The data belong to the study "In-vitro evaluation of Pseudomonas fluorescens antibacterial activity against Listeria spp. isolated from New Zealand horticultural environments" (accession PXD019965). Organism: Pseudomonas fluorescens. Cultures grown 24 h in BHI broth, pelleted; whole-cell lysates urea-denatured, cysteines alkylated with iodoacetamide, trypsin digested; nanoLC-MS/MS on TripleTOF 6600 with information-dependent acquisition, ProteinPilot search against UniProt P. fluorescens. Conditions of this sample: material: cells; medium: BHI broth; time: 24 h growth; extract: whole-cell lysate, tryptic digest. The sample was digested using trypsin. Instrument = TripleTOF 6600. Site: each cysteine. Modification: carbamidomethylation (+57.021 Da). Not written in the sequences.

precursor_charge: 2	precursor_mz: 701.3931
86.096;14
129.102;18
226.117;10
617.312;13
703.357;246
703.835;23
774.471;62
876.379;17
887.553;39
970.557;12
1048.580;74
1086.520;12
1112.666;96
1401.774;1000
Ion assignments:
* 86.096 = L/I immonium
* 129.102 = y1-H2O
* 774.471 = y7
* 887.553 = y8
* 1112.666 = y10
* 1401.774 = parent
Possible peptides:
1. MSAPQISAEVLKK | 90%
Modifications: none
Calculated monoisotopic mass: 1400.7697 Da
Bond coverage: 3 of 12
Organism: Pseudomonas fluorescens
Precursor neutral mass: 1400.772 Da
Order not fixed by the main ion series: M1-A3, P4-Q5, S7-K13